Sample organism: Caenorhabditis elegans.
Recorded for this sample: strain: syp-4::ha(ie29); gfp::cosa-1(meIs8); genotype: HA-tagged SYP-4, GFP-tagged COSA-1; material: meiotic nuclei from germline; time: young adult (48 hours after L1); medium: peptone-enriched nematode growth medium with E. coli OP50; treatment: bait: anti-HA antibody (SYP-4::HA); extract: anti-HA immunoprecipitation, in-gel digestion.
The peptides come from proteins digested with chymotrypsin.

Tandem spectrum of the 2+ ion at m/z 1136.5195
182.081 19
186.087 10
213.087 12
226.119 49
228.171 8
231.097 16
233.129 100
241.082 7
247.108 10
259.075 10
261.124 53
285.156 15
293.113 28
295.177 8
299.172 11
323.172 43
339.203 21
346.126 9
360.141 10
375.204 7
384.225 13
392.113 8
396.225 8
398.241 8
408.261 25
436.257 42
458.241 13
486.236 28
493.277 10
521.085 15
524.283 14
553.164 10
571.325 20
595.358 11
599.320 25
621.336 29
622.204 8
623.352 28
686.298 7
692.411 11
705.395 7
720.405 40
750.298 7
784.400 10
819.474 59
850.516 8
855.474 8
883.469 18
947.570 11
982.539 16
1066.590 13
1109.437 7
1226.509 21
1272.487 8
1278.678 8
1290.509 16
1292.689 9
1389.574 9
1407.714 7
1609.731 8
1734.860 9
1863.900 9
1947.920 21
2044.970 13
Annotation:
  182.081 y_1 +Y
  1290.509 y_10
  1389.574 y_11 +V
  261.124 b_2 +YP
  486.236 b_4 +PQ
  599.320 b_5 +I
  784.400 b_7 +GQ
  883.469 b_8 +V
  982.539 b_9 +V
  293.113 y_2-H2O
  1226.509 y_10-CH4SO
  1272.487 y_10-H2O
  1609.731 y_14-CH4SO
  1947.920 y_17-CH4SO
  2044.970 y_18-CH4SO
  233.129 a_2
  458.241 a_4
  571.325 a_5
  855.474 a_8
  285.156 GQV internal
  299.172 QIG internal
  323.172 PPQ internal
  339.203 PQI internal
  346.126 TDE internal
  360.141 ETE internal
  384.225 GQVV internal
  392.113 DEM[+15.9949] internal
  396.225 PQIG internal
  398.241 IGQV internal
  436.257 PPQI internal
  493.277 PPQIG internal
  524.283 PQIGQ internal
  621.336 PPQIGQ internal
  623.352 PQIGQV internal
Likeliest peptide: YPPQIGQVVKTDEM[+15.9949]ETEEY
Conf.: highly likely
PTMs: oxidation on M14 | Calculated monoisotopic mass: 2271.0253 Da | Precursor mass error: -0.4 ppm | Intensity explained: 63% | Bonds covered: 7 of 18 | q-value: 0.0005 | Species: Caenorhabditis elegans | Precursor neutral mass: 2271.024 Da